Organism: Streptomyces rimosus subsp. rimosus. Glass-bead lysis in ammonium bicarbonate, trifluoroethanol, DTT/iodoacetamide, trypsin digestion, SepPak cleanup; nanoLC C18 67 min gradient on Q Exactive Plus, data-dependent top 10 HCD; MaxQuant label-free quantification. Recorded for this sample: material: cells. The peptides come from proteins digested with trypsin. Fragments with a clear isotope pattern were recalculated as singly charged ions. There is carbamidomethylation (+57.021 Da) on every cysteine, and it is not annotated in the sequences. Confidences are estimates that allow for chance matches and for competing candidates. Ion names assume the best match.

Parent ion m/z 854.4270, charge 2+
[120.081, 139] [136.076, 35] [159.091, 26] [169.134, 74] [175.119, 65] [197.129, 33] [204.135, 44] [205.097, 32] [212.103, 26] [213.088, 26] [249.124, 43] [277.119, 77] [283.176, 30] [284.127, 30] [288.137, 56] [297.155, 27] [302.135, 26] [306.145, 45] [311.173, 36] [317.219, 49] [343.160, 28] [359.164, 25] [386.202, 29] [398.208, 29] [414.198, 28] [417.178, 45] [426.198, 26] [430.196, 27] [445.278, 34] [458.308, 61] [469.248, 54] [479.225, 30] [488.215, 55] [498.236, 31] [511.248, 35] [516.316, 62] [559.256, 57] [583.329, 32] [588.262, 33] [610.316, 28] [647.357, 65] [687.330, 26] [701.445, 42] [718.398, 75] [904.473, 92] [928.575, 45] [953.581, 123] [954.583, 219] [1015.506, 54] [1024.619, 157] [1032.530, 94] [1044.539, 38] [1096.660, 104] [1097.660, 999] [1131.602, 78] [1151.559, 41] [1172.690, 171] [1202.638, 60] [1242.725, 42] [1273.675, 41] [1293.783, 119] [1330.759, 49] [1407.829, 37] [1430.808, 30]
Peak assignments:
m/z 120.081: F immonium
m/z 159.091: W immonium
m/z 204.135: y2
m/z 205.097: b2
m/z 284.127: int TEA-H2O
m/z 288.137: b3-H2O
m/z 302.135: int TEA
m/z 306.145: b3
m/z 317.219: y3
m/z 417.178: b4-H2O
m/z 445.278: y4
m/z 488.215: b5-H2O
m/z 516.316: y5
m/z 559.256: b6-H2O
m/z 647.357: y6
m/z 718.398: y7
m/z 904.473: y8
m/z 1015.506: y9-NH3
m/z 1032.530: y9
m/z 1131.602: y10
m/z 1202.638: y11
m/z 1273.675: y12
Potential peptides:
1) FGTEAAVQWAMAQLGK	99%
Precursor error: -3.3 ppm
Share of listed intensity explained: 28%
Neutral mass: 1706.839 Da
Order taken from the database: F1-G2, G15-K16